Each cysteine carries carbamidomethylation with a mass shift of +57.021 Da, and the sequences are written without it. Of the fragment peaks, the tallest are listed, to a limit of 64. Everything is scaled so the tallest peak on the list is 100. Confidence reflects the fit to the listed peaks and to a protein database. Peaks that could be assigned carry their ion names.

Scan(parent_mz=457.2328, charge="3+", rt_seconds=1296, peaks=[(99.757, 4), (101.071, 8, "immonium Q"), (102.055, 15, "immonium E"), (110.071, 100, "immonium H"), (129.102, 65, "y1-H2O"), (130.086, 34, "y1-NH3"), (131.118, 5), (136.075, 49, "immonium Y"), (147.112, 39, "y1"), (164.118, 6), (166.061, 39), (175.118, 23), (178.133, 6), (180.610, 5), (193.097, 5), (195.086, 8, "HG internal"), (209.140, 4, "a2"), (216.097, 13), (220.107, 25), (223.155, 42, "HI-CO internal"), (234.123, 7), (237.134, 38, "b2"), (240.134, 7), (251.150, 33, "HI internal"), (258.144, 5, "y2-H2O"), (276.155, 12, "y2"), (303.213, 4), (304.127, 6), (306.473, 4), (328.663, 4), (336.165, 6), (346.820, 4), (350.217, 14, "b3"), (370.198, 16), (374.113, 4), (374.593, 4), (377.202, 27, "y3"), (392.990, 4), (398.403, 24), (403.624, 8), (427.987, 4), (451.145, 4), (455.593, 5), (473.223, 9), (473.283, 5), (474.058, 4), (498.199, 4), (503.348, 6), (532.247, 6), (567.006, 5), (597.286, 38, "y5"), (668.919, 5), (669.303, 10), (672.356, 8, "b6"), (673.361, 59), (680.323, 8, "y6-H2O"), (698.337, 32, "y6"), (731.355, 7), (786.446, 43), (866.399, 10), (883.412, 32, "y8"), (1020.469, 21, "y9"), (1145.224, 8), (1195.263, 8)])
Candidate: VHIHGQTGYTEK (secure, 99%)
Modified residues: none | Molecular formula: C60H92N18O19 | Error: -1.5 ppm | Explained intensity: 59% | Bond coverage: 8 of 11 | Neutral mass: 1368.677 Da

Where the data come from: The sample under study is from Schistosoma mansoni. Reanalysis of shotgun proteomics data from dissected esophageal fragments of adult Schistosoma mansoni worms, aimed at characterising esophageal gland proteins (such as MEG proteins) as potential vaccine antigens. The original design compared esophageal fragments with the posterior male body as a reference proteome. The proteins underwent trypsin digestion. The instrument was Q Exactive HF.